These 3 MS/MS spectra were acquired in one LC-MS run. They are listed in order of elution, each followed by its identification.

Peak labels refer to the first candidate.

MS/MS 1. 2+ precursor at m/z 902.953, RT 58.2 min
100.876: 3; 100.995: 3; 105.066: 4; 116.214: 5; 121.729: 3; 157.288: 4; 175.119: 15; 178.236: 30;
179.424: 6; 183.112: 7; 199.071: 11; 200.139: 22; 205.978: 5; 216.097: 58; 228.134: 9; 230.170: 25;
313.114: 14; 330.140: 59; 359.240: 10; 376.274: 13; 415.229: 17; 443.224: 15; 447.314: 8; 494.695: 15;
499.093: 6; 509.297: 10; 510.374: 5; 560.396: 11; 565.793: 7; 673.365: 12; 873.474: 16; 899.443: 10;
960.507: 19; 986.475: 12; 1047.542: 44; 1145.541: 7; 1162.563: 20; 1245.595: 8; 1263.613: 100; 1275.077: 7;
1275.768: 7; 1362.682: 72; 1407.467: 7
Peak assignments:
ion	m/z
y12	1263.613
y13	1362.682
b3	330.140
b2	216.097
y10	1047.542
int NI-CO	200.139
y11	1162.563
y9	960.507
a4	415.229
y8	873.474
b4	443.224
y1	175.119
b3-NH3	313.114
y6	673.365
b2-NH3	199.071
y3	359.240
int NI	228.134
y12-H2O	1245.595
y11-NH3	1145.541
Suggested sequence: SQNIVTDSSSLNAEAIR
Conf.: secure, 99%
Bonds covered: 11 of 16
Measured neutral mass: 1803.891 Da
Order taken from the database: S1-Q2, S10-L11, N12-E14, A15-I16

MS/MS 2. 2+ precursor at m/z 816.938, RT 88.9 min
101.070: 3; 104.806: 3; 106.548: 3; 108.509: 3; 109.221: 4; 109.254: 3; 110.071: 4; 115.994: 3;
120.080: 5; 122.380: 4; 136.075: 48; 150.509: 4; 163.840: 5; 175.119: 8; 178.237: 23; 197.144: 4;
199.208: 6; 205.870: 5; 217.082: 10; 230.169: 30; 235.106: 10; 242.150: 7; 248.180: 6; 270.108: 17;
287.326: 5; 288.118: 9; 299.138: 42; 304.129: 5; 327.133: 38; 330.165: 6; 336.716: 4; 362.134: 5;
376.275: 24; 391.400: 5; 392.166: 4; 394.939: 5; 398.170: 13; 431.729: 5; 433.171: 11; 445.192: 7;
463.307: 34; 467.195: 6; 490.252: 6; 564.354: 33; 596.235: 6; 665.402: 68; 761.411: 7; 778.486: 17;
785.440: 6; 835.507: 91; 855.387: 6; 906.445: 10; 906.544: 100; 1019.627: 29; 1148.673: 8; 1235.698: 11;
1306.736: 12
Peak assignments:
ion	m/z
y7	906.544
y6	835.507
y4	665.402
immonium Y	136.075
a2	299.138
b2	327.133
y2	463.307
y3	564.354
whole tag	230.169
y8	1019.627
y1	376.275
y5	778.486
int ASE-H2O	270.108
b3	398.170
y11	1306.736
y10	1235.698
int YA	235.106
int SE	217.082
int ASE	288.118
y9	1148.673
int IAG	242.150
b4-H2O	467.195
b8	855.387
b5-H2O	596.235
int SEI	330.165
Suggested sequence: YYASEIAGLTTSK(+229.16)
Conf.: secure, 99%
Bonds covered: 11 of 12
Measured neutral mass: 1631.861 Da
Order taken from the database: none

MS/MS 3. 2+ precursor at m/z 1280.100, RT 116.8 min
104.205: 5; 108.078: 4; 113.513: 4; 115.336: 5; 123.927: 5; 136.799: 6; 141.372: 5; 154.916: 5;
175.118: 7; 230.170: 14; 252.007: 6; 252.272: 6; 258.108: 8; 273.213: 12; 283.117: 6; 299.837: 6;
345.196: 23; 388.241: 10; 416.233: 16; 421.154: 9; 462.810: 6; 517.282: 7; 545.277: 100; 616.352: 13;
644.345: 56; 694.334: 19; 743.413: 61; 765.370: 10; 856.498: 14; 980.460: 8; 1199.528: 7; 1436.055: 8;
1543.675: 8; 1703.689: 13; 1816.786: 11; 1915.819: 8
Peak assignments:
ion	m/z
b3	545.277
b5	743.413
b4	644.345
b1	345.196
y5	694.334
b2	416.233
b6	856.498
whole tag	230.170
a4	616.352
a2	388.241
y6	765.370
int PYC(+57.02)	421.154
y8	980.460
a3	517.282
y1	175.118
Suggested sequence: (+229.16)-DAEVVLC(+57.02)GGTESMSQAPYC(+57.02)VR at M+1
Conf.: probable, 95%
Bonds covered: 10 of 20
Measured neutral mass: 2558.185 Da (M+1 peak)
Order taken from the database: C7-M13, S14-Q15, P17-V20

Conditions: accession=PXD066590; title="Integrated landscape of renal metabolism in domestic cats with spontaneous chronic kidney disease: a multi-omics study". The sample under study is from Felis catus. The study profiles metabolic reprogramming in the kidneys of domestic cats with spontaneous chronic kidney disease, comparing healthy controls, early-stage (IRIS 1/2) and late-stage (IRIS 3/4) CKD. Renal cortex and medulla proteomes were measured with TMT 6-plex multiplexing, with pooled reference channels in every set, alongside serum metabolomics and tissue RNA-seq. The sample: material: kidney cortex. Protein digestion was performed with trypsin. Instrument used: Orbitrap Fusion Lumos.